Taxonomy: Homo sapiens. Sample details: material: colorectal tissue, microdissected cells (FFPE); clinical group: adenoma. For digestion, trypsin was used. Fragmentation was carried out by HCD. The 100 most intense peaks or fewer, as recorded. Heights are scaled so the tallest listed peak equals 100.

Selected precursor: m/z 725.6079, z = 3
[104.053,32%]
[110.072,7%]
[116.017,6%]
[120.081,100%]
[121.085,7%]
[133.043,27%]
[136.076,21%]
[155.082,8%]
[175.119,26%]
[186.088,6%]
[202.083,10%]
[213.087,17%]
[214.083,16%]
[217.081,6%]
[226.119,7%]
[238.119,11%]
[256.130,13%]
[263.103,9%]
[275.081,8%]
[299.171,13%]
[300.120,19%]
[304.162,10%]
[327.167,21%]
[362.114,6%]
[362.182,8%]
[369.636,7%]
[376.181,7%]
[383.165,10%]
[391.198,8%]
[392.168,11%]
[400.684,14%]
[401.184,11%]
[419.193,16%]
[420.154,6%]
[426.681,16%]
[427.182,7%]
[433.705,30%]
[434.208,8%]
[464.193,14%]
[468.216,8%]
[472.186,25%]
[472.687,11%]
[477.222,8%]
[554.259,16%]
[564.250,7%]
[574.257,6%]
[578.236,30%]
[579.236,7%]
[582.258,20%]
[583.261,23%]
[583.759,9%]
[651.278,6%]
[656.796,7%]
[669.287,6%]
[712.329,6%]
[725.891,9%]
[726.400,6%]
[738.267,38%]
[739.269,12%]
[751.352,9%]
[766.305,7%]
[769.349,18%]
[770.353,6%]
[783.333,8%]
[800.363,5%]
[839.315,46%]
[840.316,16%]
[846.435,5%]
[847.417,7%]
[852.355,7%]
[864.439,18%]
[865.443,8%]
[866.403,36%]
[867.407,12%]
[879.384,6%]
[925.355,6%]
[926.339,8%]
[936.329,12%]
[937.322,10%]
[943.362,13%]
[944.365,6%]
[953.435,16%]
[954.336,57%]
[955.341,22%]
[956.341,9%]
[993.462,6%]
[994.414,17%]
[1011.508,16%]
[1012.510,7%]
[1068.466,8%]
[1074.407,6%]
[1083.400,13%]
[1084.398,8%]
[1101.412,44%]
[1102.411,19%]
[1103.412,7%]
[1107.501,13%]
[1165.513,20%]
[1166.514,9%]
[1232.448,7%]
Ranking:
* PGTYYSNC[Carbamidomethyl]MFDTC[Carbamidomethyl]NC[Carbamidomethyl]ER, probability 99%
Chemical formula: C88H127N25O32S4
Monoisotopic mass: 2173.7962 Da
Intensity explained: 56%
Bonds covered: 15 of 16
Source protein: Mucin-5AC (MUC5AC, P98088)
Protein positions: 650-666
Neutral mass: 2173.802 Da
Order not shown by the fragments: P1-G2
Peak assignments: 104.05 [imm. M]; 120.08 [imm. F]; 121.09 [imm. F isotope]; 133.04 [imm. C(cam)]; 136.08 [imm. Y]; 155.08 [b2+]; 175.12 [y1+]; 202.08 [int(SN)]; 217.08 [int(DT)]; 238.12 [b3-H2O+]; 256.13 [b3+]; 263.10 [int(FD)]; 275.08 [int(NC[Carbamidomethyl])]; 304.16 [y2+]; 362.11 [int(SNC[Carbamidomethyl])]; 369.64 [y5++]; 391.20 [a4+]; 419.19 [b4+]; 464.19 [y3+]; 554.26 [a5+]; 564.25 [b5-H2O+]; 578.24 [y4+]; 579.24 [y4+ isotope]; 582.26 [b5+]; 651.28 [b6-H2O+]; 669.29 [b6+]; 738.27 [y5+]; 739.27 [y5+ isotope]; 766.31 [b7-NH3+]; 783.33 [b7+]; 839.32 [y6+]; 840.32 [y6+ isotope]; 925.36 [b8-H2O+]; 926.34 [b8-NH3+]; 936.33 [y7-H2O+]; 943.36 [b8+]; 944.37 [b8+ isotope]; 954.34 [y7+]; 955.34 [y7+ isotope]; 956.34 [y7+ 2nd isotope]; 1074.41 [b9+]; 1083.40 [y8-H2O+]; 1084.40 [y8-H2O+ isotope]; 1101.41 [y8+]; 1102.41 [y8+ isotope]; 1103.41 [y8+ 2nd isotope]; 1232.45 [y9+]